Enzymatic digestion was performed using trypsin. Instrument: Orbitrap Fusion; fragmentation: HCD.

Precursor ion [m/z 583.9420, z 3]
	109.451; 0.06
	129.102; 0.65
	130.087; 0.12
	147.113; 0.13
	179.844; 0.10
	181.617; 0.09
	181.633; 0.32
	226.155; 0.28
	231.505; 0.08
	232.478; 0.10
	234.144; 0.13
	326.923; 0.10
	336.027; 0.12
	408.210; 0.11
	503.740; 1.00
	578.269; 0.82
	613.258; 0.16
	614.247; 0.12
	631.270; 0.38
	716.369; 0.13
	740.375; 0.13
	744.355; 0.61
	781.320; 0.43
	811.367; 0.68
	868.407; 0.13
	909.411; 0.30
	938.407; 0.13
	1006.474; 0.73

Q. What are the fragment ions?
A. 147.113 is y1, 234.144 is y2, 408.210 is y4, 781.320 is y7, 909.411 is y8, 1006.474 is y9, 503.740 is y9^2, 811.367 is y16^2, 631.270 is b7, 744.355 is b8, 129.102 is y1-H2O, 130.087 is y1-NH3, 613.258 is b7-H2O, 614.247 is b7-NH3, 578.269 is precursor-NH3^3, 226.155 is internal-PK

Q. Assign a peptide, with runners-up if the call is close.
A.
1) KGDGDASLPKEDESSSK (confidence 99%)

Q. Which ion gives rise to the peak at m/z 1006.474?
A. m/z 1006.474 is y9: the last 9 residues (PKEDESSSK), charge 1+.

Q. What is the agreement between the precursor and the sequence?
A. Taking 583.9428 as the calculated m/z, the error equals -1.3 ppm.